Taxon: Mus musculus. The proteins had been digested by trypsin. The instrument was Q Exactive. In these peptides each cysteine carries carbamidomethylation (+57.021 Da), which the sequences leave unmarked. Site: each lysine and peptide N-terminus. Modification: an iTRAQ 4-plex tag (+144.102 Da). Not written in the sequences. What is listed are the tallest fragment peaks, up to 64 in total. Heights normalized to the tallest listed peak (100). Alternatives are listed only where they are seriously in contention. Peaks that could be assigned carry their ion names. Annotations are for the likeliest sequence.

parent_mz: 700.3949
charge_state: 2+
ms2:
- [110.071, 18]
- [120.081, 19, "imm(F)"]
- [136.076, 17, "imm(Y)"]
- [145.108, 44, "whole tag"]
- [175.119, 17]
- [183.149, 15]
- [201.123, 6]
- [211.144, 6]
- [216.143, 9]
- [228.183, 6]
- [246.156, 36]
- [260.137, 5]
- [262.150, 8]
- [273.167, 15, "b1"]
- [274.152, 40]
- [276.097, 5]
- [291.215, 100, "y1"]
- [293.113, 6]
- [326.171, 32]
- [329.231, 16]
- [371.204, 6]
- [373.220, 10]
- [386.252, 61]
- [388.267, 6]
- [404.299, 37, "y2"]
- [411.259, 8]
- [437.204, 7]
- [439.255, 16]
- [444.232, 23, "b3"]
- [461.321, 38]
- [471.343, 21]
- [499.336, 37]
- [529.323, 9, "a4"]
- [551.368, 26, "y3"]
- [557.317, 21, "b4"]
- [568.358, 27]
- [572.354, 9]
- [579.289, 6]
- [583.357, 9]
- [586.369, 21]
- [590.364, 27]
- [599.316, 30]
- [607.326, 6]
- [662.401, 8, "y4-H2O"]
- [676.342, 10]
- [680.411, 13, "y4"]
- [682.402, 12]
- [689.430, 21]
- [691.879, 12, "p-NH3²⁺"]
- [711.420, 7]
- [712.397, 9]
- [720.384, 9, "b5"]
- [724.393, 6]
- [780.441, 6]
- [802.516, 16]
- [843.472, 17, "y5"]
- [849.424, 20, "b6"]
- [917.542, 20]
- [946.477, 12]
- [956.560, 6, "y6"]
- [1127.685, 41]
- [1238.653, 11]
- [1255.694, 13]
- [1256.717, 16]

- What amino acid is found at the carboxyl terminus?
  The residue is lysine (K).

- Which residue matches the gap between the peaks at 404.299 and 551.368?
  Subtraction gives 147.069, which matches the residue mass of phenylalanine (F) (147.068).

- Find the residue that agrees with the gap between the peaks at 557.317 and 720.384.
  The residue matching the gap of 163.067 is tyrosine (Y), residue mass 163.063.

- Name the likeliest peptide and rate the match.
  #1 QGNLYEFLK	near certain

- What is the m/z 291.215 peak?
  The peak at m/z 291.215 comes from y1, that is, the last residue (K), charge 1+.

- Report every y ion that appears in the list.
  y1, y2, y3, y4, y5 and y6.

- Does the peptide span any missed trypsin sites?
  Count: 0.